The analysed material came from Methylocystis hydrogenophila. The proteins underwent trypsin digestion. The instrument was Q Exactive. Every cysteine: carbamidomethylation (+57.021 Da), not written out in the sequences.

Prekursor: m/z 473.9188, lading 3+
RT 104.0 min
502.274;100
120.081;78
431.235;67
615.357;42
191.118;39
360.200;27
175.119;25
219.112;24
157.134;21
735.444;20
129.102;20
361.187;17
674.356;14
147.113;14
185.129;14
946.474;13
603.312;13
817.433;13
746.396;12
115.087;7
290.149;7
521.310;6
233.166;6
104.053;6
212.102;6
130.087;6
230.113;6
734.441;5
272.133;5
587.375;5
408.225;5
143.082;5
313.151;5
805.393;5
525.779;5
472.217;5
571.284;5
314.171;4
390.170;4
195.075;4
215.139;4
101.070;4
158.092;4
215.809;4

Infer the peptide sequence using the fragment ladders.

Precursor m/z = 473.9188, charge = 3+, neutral mass = 1418.735 Da.

y ions: C-terminus first, starting mass water plus a proton (19.018):
y1 175.119: +156.101 = R
y3 360.200: +185.081 = tentatively A + N, or G + Q, order unknown
y4 431.235: +71.035 = A
y5 502.274: +71.039 = A
y6 615.357: +113.083 = L/I
y7 746.396: +131.039 = M
y8 817.433: +71.037 = A
y9 946.474: +129.041 = E
Last y ion to MH+: 473.27 = an open gap

Take a proton (1.007) as the start and read the b series from the N-terminus:
b2 219.112: +218.105 = tentatively A + F, order unknown
b3 290.149: +71.037 = A
b4 361.187: +71.038 = A
b6 603.312: +242.125 = tentatively E + L/I, or K + N, order unknown
b7 674.356: +71.044 = A
b8 805.393: +131.037 = M

Between the cleavages of b 361.187 and y 946.474, by the precursor mass: 113.09 = L/I

Combined: (218.105 Da)AALEAMLAA(185.081 Da)R. These steps give only the mass of each gap. L is written for L/I.

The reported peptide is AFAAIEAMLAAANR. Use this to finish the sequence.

AF accounts for the 218.105 gap (calc. 218.106).
AN accounts for the 185.081 gap (calc. 185.080).
Whole peptide: calculated 1418.734 Da, measured 1418.735.

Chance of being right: 99%
Ion assignments: y1 175.119, y3 360.200, y4 431.235, y5 502.274, y6 615.357, y7 746.396, y8 817.433, y9 946.474, b2 219.112, b3 290.149, b4 361.187, b6 603.312, b7 674.356, b8 805.393, y1-NH3 158.092, y2-NH3 272.133, a2 191.118, internal AA-CO 115.087, internal AA 143.082, internal AI-CO 157.134, internal AI 185.129, internal AIE 314.171, imm. M 104.053, imm. F 120.081